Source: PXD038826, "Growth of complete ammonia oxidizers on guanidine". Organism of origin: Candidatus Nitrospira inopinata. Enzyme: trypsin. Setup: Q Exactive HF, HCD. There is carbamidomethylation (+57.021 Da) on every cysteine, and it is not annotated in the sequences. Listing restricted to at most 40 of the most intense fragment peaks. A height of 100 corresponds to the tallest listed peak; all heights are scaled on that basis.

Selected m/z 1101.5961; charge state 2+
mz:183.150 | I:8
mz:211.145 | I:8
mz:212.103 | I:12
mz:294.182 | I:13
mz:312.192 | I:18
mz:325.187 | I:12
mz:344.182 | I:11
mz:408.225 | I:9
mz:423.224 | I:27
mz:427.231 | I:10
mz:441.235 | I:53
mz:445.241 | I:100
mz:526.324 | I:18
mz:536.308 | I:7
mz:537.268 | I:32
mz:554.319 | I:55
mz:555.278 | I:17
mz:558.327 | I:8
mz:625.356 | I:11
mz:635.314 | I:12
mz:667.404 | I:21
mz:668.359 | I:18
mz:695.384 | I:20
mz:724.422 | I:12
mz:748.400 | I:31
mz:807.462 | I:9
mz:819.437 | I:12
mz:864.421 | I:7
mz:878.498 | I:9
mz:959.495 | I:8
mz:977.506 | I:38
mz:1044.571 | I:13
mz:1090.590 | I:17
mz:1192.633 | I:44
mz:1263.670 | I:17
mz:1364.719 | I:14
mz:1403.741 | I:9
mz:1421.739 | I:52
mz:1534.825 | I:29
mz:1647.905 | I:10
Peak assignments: 445.241 y5 | 558.327 y6 +I | 695.384 y7 +H | 1192.633 y12 | 1263.670 y13 +A | 1364.719 y14 +T | 1421.739 y15 +G | 1534.825 y16 +I | 1647.905 y17 +I | 1044.571 y21++ | 212.103 b2 +[Carbamyl]-AP | 325.187 b3 +L | 555.278 b5 +TE | 668.359 b6 +I | 427.231 y5-H2O | 977.506 y10-NH3 | 1403.741 y15-H2O | 408.225 b4-H2O | 537.268 b5-H2O | 183.150 int(PL-CO) | 211.145 int(PL) | 294.182 int(PLT-H2O) | 312.192 int(PLT) | 344.182 int(LTE) | 441.235 int(PLTE) | 554.319 int(PLTEI) | 635.314 int(PTALDH) | 667.404 int(PLTEII)
Candidate peptides:
1. [Carbamyl]-APLTEIIGTAPTALDHIPGSGK (80%)
Neutral mass: 2201.178 Da